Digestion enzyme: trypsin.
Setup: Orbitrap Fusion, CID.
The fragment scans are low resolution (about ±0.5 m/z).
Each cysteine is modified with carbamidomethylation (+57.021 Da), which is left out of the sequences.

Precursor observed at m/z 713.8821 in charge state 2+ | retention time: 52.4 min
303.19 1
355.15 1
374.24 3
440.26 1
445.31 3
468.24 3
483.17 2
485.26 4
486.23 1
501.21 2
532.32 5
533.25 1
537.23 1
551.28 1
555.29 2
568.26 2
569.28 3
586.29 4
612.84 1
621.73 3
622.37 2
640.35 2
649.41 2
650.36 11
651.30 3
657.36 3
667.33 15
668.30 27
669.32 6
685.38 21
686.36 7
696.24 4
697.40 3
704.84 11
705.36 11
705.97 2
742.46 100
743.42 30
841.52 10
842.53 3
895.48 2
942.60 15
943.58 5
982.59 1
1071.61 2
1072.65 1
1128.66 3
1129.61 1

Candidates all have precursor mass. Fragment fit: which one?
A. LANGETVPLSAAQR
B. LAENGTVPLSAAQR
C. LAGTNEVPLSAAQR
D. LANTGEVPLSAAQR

The answer is A. The number of matched b and y ions is 16 for A, 14 for B, 13 for C and 14 for D.

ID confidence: 0.99
Fragment ions: {"y2": 303.19, "y3": 374.24, "y4": 445.31, "y5": 532.32, "y7": 742.46, "y8": 841.52, "y9": 942.60, "y11": 1128.66, "b5": 485.26, "b6": 586.29, "b7": 685.38, "b9": 895.48, "b10": 982.59, "b5-NH3": 468.24, "b6-H2O": 568.26, "b6-NH3": 569.28, "b7-H2O": 667.33, "b7-NH3": 668.30, "precursor-H2O^2": 704.84, "b5 iso1": 486.23, "y5 iso1": 533.25, "b7-NH3 iso1": 669.32, "b7 iso1": 686.36, "y7 iso1": 743.42, "y8 iso1": 842.53, "y9 iso1": 943.58, "y11 iso1": 1129.61}